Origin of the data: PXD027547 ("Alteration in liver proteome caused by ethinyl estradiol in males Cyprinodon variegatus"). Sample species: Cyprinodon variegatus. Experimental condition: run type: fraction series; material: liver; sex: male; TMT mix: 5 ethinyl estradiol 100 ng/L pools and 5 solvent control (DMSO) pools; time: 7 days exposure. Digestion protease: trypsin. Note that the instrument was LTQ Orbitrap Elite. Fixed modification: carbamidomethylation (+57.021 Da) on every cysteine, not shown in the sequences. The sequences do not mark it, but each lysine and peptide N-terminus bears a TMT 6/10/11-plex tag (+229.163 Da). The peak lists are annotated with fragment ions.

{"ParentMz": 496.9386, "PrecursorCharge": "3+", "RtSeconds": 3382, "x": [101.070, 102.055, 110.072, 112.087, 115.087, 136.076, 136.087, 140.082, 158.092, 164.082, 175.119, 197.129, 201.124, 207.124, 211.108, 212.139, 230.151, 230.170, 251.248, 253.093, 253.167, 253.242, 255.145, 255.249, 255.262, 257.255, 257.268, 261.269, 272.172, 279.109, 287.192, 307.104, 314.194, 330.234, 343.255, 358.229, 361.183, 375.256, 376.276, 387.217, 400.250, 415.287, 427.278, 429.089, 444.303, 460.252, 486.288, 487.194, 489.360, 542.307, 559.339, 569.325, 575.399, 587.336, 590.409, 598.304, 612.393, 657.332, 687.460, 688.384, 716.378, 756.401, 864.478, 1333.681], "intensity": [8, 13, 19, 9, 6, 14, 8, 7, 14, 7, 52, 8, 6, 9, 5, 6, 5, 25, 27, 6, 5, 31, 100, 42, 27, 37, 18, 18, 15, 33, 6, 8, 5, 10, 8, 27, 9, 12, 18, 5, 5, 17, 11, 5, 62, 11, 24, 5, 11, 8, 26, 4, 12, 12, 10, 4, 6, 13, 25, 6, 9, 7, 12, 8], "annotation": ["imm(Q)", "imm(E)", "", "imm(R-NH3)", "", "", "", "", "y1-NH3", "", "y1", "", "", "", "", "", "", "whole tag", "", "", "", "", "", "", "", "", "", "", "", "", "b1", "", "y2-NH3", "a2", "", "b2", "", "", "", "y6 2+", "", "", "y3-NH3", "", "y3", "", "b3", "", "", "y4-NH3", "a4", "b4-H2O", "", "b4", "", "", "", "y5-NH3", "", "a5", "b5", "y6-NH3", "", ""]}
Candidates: {"GAQTEVN(deam)DLRR": 0.99}
Calculated monoisotopic mass: 1487.7895 Da
Mass error: +3.0 ppm
Matched intensity: 36%
Bonds covered: 7 of 10
Source protein: Keratin 18a, tandem duplicate 1 (A0A3Q2DAG1)
Position in protein: 297-307
Precursor neutral mass: 1487.794 Da
Order not fixed by the main ion series: V6-D8, L9-R10